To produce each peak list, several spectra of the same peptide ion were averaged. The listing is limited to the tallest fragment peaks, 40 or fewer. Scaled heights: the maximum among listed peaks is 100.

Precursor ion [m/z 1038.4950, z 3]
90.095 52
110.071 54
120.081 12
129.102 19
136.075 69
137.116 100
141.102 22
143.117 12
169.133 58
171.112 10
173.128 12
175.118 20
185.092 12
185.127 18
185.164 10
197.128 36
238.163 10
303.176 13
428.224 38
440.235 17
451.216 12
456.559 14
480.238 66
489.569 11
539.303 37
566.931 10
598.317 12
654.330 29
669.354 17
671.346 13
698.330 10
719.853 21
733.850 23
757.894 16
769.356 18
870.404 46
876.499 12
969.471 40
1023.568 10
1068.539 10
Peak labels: Imm-Y 136.075; internal PV-CO 169.133; Imm-H 110.071; y7 870.404; y8 969.471; b4 428.224; y4 539.303; internal PV 197.128; y5 654.330; y1 175.118; y6 769.356; y3 440.235; y2 303.176; b6 671.346; b2-NH3(2+) 120.081; internal SP 185.092; b2-H2O 238.163; y9 1068.539
Peptide call: RVGDKDTGPNTGGM(+15.99)GAYSPAPVVTDDVHQR, high
Theoretical neutral mass: 3112.4632 Da
Matched intensity: 52%
Protein match: Phosphoribosylamine--glycine ligase (purD, P15640)
Position in protein: 217-246

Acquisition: Organism of origin: Escherichia coli. Fragmentation was done with HCD.